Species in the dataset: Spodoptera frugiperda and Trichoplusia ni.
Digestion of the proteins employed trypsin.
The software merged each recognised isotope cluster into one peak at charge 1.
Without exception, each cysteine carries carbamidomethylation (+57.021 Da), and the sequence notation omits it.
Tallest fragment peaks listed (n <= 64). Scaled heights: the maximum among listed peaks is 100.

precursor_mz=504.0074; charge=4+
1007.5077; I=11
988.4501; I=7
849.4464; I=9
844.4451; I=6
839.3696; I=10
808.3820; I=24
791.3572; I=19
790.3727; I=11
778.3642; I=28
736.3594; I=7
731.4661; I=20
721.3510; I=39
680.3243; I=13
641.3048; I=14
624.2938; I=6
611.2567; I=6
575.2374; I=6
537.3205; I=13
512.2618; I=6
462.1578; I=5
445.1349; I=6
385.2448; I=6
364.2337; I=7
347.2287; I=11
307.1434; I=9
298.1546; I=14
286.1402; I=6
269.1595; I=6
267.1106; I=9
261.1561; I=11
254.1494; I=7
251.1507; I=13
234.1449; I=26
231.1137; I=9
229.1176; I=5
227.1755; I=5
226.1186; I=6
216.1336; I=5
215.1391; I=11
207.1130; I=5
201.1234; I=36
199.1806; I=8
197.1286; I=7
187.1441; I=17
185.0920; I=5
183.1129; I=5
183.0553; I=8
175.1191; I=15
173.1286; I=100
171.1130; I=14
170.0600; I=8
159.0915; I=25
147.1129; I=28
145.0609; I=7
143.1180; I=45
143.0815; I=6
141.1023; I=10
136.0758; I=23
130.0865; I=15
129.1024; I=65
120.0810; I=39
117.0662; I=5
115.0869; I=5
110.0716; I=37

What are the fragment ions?
147.1129 is y1, 261.1561 is y2, 624.2938 is y5, 721.3510 is y6, 849.4464 is y7, 227.1755 is b2, 364.2337 is b3, 736.3594 is b6, 129.1024 is y1-H2O, 130.0865 is y1-NH3, 199.1806 is a2, 110.0716 is Imm-H, 120.0810 is Imm-F, 159.0915 is Imm-W

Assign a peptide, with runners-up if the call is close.
LLHENEELWKPSFENK (prob. 0.99)

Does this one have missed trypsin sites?
No.

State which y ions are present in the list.
y1, y2, y5, y6 and y7.

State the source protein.
Uncharacterized protein LOC118280388 (LOC118280388, A0A9R0E2Q2, Spodoptera frugiperda), residues 445 to 460 (shared; other genes: 1).

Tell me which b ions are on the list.
b2, b3 and b6.